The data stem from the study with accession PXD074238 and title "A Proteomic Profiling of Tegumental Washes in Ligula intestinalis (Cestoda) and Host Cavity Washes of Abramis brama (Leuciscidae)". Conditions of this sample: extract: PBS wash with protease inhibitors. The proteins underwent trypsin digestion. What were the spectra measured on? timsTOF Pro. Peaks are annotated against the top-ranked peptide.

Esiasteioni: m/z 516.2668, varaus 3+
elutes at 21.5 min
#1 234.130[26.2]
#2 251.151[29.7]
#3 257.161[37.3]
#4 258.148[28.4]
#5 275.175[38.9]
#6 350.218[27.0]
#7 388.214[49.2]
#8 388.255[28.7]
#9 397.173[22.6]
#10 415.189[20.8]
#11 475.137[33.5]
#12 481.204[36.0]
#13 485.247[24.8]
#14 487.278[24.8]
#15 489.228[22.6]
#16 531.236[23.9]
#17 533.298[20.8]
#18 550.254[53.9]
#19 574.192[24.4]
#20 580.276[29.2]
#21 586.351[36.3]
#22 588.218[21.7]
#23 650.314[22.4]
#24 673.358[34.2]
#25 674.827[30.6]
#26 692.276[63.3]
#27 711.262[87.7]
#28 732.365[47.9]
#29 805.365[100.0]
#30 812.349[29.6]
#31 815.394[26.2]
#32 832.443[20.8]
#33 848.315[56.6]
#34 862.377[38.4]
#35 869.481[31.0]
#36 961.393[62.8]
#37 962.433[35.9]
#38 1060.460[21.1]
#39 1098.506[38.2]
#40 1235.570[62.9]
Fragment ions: 275.175 y2, 388.255 y3, 862.377 y7, 1098.506 y9, 1235.570 y10, 674.827 y11^2, 586.351 b5, 580.276 b10^2, 257.161 y2-H2O, 258.148 y2-NH3, 350.218 VLH internal, 487.278 VLHH internal
Peptide matches:
* VVLHHVDDEDLQK 99%
Mods: none; Formula: C67H107N19O23; Calculated monoisotopic mass: 1545.7787 Da; Mass error: -0.1 ppm; Matched intensity: 29%; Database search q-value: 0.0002; Precursor neutral mass: 1545.779 Da; Order taken from the database: D7-D10, Q12-K13